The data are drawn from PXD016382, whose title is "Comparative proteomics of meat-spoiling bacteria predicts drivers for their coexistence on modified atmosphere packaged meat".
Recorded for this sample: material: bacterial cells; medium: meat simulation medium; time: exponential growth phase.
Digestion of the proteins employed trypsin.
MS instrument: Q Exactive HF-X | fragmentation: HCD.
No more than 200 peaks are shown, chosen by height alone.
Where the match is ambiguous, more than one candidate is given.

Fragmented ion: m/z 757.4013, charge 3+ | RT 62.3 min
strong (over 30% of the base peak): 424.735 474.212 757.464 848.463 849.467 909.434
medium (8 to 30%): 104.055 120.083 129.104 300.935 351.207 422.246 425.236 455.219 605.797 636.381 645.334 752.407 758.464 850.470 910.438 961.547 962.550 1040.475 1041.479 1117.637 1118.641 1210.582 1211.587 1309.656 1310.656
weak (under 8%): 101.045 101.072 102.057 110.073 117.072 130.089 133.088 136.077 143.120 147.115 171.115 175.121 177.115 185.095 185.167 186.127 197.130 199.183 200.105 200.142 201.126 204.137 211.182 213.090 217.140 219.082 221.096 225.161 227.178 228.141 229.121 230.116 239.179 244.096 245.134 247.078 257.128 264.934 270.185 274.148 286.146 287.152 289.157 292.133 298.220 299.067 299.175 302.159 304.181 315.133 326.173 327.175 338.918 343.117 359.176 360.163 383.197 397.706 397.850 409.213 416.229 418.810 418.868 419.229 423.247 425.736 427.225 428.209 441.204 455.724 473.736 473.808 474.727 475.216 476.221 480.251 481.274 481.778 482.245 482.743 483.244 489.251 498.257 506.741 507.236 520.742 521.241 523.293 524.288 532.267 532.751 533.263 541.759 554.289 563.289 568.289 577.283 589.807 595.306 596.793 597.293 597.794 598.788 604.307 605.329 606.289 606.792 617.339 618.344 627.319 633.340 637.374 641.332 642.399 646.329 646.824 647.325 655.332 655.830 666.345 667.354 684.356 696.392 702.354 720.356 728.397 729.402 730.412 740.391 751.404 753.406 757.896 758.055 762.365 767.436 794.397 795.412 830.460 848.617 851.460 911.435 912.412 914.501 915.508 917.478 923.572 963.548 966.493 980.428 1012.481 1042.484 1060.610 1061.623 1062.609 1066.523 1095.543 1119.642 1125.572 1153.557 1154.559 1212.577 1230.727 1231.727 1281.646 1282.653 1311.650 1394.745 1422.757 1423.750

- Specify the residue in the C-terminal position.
  Lysine, i.e. K.

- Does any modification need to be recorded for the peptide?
  None to report.

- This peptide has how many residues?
  Its length is 21 residues.

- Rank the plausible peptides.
  FRYGAAQDMLGVIPDLTAFGK
Conf.: almost certain

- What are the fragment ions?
  y8 (848.463), y8 M+1 (849.467), b8 (909.434), y8^2+ (424.735), y11 (1117.637), y9 (961.547), b9 (1040.475), b11 (1210.582), b8^2+ (455.219), b12 (1309.656), y11 M+1 (1118.641), immonium M (104.055), b11 M+1 (1211.587), b12 M+1 (1310.656), b9 M+1 (1041.479), y8^2+ M+1 (425.236), b8 M+1 (910.438), b11^2+ (605.797), y9 M+1 (962.550), immonium F (120.083), y6 (636.381), y3 (351.207), y1-H2O (129.104), y8 M+2 (850.470), y4 (422.246), PDLTAF internal (645.334), IPD internal (326.173), y5 (523.293), b8^2+ M+1 (455.724), b10 (1153.557), y12 (1230.727), b12-H2O^2+ (646.329), PD internal (213.090), b9^2+ (520.742), y10 (1060.610), y7 (751.404), y2 (204.137), LGV internal (270.185), LG internal (171.115), immonium Y (136.077), b7 (794.397), b5 (595.306), y9^2+ (481.274), b6 (666.345), b10 M+1 (1154.559), QD internal (244.096), DM internal (247.078), immonium Q (101.072), b12 M+2 (1311.650), AQ internal (200.105), b9 M+2 (1042.484), y9 M+2 (963.548), y1 (147.115), y11 M+2 (1119.642), b12^2+ (655.332), y12 M+1 (1231.727), b2 (304.181), LG-CO internal (143.120), PDLT internal (427.225), y10 M+1 (1061.623), b11-H2O^2+ (596.793), y9^2+ M+1 (481.778), b8 M+2 (911.435), DM-CO internal (219.082), b10^2+ (577.283), a9 (1012.481), DL-CO internal (201.126), b11-H2O^2+ M+1 (597.293), b12^2+ M+1 (655.830), b9^2+ M+1 (521.241), y4 M+1 (423.247), ML-CO internal (217.140), y8^2+ M+2 (425.736), a10 (1125.572), b2-NH3 (287.152), ML internal (245.134), PD-CO internal (185.095), DL internal (229.121), b6 M+1 (667.354), YGA internal (292.133), MLG internal (302.159), b11-H2O^2+ M+2 (597.794), b4-NH3 (507.236), b7^2+ (397.706), IPD internal M+1 (327.175), YG internal (221.096), y2-H2O (186.127), DML internal (360.163), y1-NH3 (130.089), AQD internal (315.133)